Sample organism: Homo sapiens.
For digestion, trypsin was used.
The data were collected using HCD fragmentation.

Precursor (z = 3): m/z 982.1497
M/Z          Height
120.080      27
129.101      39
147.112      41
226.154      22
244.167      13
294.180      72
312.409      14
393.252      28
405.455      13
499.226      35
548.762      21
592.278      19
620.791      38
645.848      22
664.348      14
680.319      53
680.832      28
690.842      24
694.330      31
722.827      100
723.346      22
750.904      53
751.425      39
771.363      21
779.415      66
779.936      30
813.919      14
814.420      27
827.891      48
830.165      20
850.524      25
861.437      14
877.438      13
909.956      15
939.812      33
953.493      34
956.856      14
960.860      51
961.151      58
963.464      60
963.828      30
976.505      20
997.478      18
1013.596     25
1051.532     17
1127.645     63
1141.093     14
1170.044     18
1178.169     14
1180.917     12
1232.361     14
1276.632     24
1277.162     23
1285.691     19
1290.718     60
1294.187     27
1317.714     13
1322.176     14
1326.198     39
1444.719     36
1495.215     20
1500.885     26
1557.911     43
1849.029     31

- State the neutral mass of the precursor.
  2943.427 Da = 3 × (m/z − 1.00728).

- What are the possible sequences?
  KPDVSHGEM(+15.99)VSGFGPIYNYKDTIVFK (near certain, 99%)

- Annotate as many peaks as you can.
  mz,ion
120.080,immonium F
129.101,y1-H2O+
147.112,y1+
226.154,b2+
294.180,y2+
393.252,y3+
499.226,b9++
548.762,b10++
592.278,b11++
620.791,b12++
645.848,y10++
664.348,b6+
694.330,b13++
722.827,b14++
750.904,y12++
771.363,b15++
779.415,y13++
827.891,b16++
850.524,y7+
976.505,p-NH3+++
1141.093,y20++
1276.632,b23++

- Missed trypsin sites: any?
  It contains 1, located after K20.